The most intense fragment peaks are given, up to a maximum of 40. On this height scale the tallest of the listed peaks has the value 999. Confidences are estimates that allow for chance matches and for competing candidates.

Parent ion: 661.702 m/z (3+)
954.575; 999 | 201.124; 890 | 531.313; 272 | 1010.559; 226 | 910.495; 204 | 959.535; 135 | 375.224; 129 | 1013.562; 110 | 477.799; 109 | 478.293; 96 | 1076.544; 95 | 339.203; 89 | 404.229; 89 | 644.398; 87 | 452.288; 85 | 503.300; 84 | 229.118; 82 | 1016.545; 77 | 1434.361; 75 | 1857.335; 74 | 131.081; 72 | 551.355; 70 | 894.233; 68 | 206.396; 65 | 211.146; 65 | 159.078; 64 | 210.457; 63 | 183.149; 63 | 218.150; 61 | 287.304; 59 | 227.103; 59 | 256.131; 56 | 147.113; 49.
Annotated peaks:
147.11 y1 +K
218.15 y2 +A
404.23 y3 +W
503.30 y4 +V
954.58 y8
477.80 y8++
159.08 b2 +SA
201.12 y2-NH3
131.08 a2
183.15 int(PL-CO)
211.15 int(PL)
227.10 int(EP)
339.20 int(PLQ)
452.29 int(PLQL)
551.36 int(PLQLV)
Candidates:
* SAQASTLQLEPLQLVWAK [90%]
Mods: none
Molecular formula: C90H147N23O27
Bonds covered: 6 of 17
Neutral mass: 1982.084 Da

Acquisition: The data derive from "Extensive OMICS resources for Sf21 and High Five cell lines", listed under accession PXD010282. The study covers Spodoptera frugiperda and Trichoplusia ni. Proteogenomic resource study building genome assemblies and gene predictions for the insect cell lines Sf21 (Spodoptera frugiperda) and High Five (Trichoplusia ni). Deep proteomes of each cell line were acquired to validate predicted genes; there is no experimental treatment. Experimental condition: strain: High Five; material: cells; extract: tryptic peptides, high pH reversed-phase prefractionated; method: MaxQuant Andromeda peak list, HCD FTMS. Digestion was done with trypsin. Processing: isotope clusters collapsed and converted to charge 1; other peaks left as measured.